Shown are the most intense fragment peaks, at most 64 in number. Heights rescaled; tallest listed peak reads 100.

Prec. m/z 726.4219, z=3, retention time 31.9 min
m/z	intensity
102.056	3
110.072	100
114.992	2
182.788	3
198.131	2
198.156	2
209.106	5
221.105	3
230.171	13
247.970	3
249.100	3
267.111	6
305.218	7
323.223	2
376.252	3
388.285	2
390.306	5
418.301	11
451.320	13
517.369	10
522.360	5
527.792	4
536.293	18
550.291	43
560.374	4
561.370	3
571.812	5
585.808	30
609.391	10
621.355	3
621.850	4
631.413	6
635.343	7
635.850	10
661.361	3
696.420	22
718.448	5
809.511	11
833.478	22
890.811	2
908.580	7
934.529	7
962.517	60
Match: (+304.21)-IVNSDEHAVVISSAK(+304.21)
Assignment confidence: almost certain
PTMs: a TMTpro tag on the N-terminus and a TMTpro tag on K15
Calculated mass: 2176.2349 Da
Error: +4.1 ppm
Cleavages seen: 14 of 14
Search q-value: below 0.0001
Protein: Diacylglycerol kinase eta (Dgkh, D3YXJ0)
Protein positions: 496-510
Taxon: Mus musculus
Precursor neutral mass: 2176.244 Da
Stretches of unproven order: none
Assignments:
102.056	3	E immonium
110.072	100	H immonium
114.992	2	?
182.788	3	?
198.131	2	?
198.156	2	?
209.106	5	internal HA
221.105	3	?
230.171	13	?
247.970	3	?
249.100	3	internal EH-18
267.111	6	internal EH
305.218	7	tag ion
323.223	2	?
376.252	3	?
388.285	2	?
390.306	5	a1
418.301	11	b1
451.320	13	y1
517.369	10	b2
522.360	5	y2
527.792	4	?
536.293	18	?
550.291	43	b7(2+)
560.374	4	?
561.370	3	?
571.812	5	?
585.808	30	b8(2+)
609.391	10	y3
621.355	3	?
621.850	4	?
631.413	6	b3
635.343	7	b9(2+)
635.850	10	b9(2+) isotope
661.361	3	?
696.420	22	y4
718.448	5	b4
809.511	11	y5
833.478	22	b5
890.811	2	?
908.580	7	y6
934.529	7	?
962.517	60	b6

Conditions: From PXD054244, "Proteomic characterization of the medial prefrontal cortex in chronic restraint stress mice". The biological source of the sample is Mus musculus. Sample conditions: material: medial prefrontal cortex. Peptides were produced with trypsin as the protease. Measurements were performed with Orbitrap Fusion Lumos as the instrument.